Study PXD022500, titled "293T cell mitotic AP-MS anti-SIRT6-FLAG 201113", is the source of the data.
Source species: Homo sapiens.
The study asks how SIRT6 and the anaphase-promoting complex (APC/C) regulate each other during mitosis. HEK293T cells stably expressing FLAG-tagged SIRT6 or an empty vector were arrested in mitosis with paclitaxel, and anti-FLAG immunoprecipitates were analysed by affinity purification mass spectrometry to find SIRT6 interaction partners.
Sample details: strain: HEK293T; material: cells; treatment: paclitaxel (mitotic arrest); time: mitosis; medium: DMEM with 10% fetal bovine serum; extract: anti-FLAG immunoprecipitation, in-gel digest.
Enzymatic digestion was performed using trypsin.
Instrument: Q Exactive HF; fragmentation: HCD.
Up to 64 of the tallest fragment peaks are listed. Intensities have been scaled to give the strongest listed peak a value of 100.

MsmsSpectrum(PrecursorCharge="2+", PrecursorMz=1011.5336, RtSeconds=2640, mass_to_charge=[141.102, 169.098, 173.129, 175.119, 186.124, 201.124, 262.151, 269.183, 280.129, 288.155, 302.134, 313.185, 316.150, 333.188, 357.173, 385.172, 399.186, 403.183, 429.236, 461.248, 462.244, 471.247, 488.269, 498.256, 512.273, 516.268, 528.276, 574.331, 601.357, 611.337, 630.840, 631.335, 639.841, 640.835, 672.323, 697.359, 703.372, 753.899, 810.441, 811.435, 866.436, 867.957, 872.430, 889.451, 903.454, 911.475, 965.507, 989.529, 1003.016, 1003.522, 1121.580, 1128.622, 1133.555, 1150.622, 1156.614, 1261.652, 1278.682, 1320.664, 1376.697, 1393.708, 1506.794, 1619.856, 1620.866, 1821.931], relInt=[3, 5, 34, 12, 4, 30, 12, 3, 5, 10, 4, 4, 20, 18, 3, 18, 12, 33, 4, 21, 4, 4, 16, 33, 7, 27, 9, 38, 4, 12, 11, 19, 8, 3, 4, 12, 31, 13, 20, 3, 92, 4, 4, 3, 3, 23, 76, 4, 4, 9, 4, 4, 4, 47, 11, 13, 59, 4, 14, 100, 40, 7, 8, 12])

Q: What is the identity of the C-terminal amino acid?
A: Arginine, symbol R.

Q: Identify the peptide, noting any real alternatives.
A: TVSDLIDQK[+57.0215]VYELQASR (prob. 0.90)

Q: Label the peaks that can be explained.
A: [(173.129, "a2"), (175.119, "y1"), (201.124, "b2"), (262.151, "y2"), (288.155, "b3"), (302.134, "internal-VSD"), (313.185, "internal-LQA"), (316.150, "internal-SDL"), (333.188, "y3"), (385.172, "b4-H2O"), (403.183, "b4"), (429.236, "internal-SDLI"), (461.248, "y4"), (488.269, "a5"), (498.256, "b5-H2O"), (516.268, "b5"), (528.276, "internal-DQK[+57.0215]V"), (574.331, "y5"), (611.337, "b6-H2O"), (630.840, "y10-H2O²⁺"), (631.335, "y10-NH3²⁺"), (639.841, "y10²⁺"), (697.359, "y11²⁺"), (703.372, "y6"), (753.899, "y12²⁺"), (810.441, "y13²⁺"), (866.436, "y7"), (867.957, "y14²⁺"), (872.430, "b8"), (911.475, "y15²⁺"), (965.507, "y8"), (1003.016, "precursor-NH3²⁺"), (1003.522, "precursor-NH3²⁺ isotope"), (1128.622, "a10"), (1150.622, "y9"), (1156.614, "b10"), (1261.652, "y10-NH3"), (1278.682, "y10"), (1393.708, "y11"), (1506.794, "y12"), (1821.931, "y15")]

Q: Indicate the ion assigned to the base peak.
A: The peak at m/z 1393.708 is the ion y11, which here means the last 11 residues (DQKVYELQASR), charge 1+.

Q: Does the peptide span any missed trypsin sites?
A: None.

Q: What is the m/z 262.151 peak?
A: m/z 262.151 = y2; the last 2 residues (SR), charge 1+.

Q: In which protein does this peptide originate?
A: Eukaryotic translation initiation factor 3 subunit L (EIF3L, Q9Y262), residues 62 to 78.